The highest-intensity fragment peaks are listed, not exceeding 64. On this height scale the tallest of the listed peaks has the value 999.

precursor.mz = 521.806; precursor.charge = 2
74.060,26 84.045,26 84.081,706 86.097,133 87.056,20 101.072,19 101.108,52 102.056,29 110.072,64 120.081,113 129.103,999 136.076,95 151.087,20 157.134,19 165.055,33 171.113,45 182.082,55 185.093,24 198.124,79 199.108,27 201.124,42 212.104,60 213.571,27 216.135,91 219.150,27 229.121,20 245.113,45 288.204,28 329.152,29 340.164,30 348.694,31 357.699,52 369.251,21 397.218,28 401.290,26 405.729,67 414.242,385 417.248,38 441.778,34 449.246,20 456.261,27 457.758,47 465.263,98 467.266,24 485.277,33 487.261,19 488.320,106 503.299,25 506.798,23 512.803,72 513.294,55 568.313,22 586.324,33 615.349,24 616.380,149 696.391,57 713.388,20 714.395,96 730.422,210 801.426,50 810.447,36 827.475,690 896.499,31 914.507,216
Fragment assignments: 288.204 [y2], 401.290 [y3], 488.320 [y4], 616.380 [y5], 730.422 [y6], 827.475 [y7], 414.242 [y7^2], 914.507 [y8], 457.758 [y8^2], 216.135 [b2], 456.261 [b8^2], 810.447 [y7-NH3], 405.729 [y7-NH3^2], 896.499 [y8-H2O], 449.246 [y8-NH3^2], 198.124 [b2-H2O], 199.108 [b2-NH3], 101.108 [a1], 512.803 [precursor-H2O^2], 513.294 [precursor-NH3^2], 185.093 [internal SP], 201.124 [internal SL], 212.104 [internal PN], 340.164 [internal PNQ], 84.045 [imm Q-NH3], 84.081 [imm K-NH3], 86.097 [imm L/I], 87.056 [imm N], 101.072 [imm Q]
What it could be:
  KSPNQSLRL [0.99]
Modified residues: none | Calculated mass: 1041.5931 Da | Share of listed intensity explained: 59% | Source protein: RAD51-associated protein 1 (RAD51AP1, Q96B01) | Position in protein: 326-334 | Taxon: Homo sapiens

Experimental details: The sample under study is from Homo sapiens. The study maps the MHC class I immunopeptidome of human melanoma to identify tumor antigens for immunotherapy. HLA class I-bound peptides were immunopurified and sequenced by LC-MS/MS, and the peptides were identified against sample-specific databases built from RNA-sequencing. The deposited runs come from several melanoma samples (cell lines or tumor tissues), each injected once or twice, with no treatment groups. Enzyme: none (no digestion step). Instrument | orbitrap.